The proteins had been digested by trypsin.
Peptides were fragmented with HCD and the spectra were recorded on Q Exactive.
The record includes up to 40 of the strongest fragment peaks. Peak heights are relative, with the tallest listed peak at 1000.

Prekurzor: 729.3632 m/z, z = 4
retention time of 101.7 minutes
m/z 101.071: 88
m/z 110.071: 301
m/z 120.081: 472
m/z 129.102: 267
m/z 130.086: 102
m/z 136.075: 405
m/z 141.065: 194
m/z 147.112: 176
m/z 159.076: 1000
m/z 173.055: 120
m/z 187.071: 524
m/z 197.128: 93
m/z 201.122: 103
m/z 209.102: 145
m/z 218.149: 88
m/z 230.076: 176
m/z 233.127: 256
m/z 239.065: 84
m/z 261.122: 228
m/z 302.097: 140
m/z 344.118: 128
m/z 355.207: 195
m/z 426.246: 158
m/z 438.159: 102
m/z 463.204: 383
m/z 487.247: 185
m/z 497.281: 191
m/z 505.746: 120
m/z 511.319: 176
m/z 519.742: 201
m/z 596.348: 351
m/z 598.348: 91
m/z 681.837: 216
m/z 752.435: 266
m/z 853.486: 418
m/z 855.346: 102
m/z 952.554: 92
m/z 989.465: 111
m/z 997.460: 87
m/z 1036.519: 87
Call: DADGGNPYIYRPLTENDAVTGVVAAHAK (fairly confident)
PTMs: none
Formula: C127H196N36O43
Calculated monoisotopic mass: 2913.4257 Da
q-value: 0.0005
Measured neutral mass: 2913.424 Da
Residues whose order the peaks leave open: D1-A2, G4-A18, G21-V22
Assignments:
imm. H	110.071
y1-H2O+	129.102
y1-NH3+	130.086
imm. Y	136.075
y1+	147.112
a2+	159.076
int(DG)	173.055
b2+	187.071
y2-NH3+	201.122
int(AH)	209.102
y2+	218.149
int(ND)	230.076
int(PY-CO)	233.127
int(PY)	261.122
b3+	302.097
int(DGGN)	344.118
y3+	355.207
y4+	426.246
y5+	497.281
y6+	596.348
y8+	752.435
y9+	853.486
y10+	952.554